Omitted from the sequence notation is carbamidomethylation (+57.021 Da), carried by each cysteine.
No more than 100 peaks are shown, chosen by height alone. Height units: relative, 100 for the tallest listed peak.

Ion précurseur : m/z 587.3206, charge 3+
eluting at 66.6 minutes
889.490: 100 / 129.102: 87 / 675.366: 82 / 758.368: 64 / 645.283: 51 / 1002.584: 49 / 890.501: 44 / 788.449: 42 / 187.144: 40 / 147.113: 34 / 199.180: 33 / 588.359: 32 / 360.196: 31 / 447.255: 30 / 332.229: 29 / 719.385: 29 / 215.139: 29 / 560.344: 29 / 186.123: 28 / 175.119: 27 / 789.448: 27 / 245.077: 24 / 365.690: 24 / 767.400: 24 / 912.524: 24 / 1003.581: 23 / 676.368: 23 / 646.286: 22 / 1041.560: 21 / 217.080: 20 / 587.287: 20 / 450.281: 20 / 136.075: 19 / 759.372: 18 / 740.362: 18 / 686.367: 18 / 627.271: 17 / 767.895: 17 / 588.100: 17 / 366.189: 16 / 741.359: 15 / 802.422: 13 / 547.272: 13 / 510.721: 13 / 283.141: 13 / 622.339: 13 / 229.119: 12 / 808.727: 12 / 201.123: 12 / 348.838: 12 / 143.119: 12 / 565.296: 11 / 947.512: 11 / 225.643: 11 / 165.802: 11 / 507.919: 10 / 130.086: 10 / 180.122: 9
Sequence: DEGKNTIITIDIDGKK (confidence 99%)
Modifications: none
Theoretical neutral mass: 1758.9363 Da
Mass error: +2.1 ppm
Share of listed intensity explained: 65%
Source protein: Large ribosomal subunit protein bL25 (rplY, A0ABM5M3G2)
Protein's organism: Bacillus atrophaeus
Residues whose order the peaks leave open: D1-E2, G3-T6, G14-K15
Peak identities: [(889.490, "y8"), (129.102, "y1-H2O"), (675.366, "y6"), (758.368, "b7"), (645.283, "b6"), (1002.584, "y9"), (890.501, "y8 isotope"), (788.449, "y7"), (187.144, "internal-TI-CO"), (147.113, "y1"), (447.255, "y4"), (332.229, "y3"), (215.139, "internal-TI"), (560.344, "y5"), (186.123, "internal-GK"), (789.448, "y7 isotope"), (245.077, "b2"), (1003.581, "y9 isotope"), (676.368, "y6 isotope"), (646.286, "b6 isotope"), (217.080, "a2"), (759.372, "b7 isotope"), (740.362, "b7-H2O"), (627.271, "b6-H2O"), (741.359, "b7-H2O isotope"), (229.119, "internal-ID"), (201.123, "internal-ID-CO"), (130.086, "y1-NH3")]

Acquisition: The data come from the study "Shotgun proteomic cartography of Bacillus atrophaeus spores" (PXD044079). Sample source (organism): Bacillus atrophaeus ATCC 9372. The proteins had been digested by trypsin. Analysis was carried out on Q Exactive HF.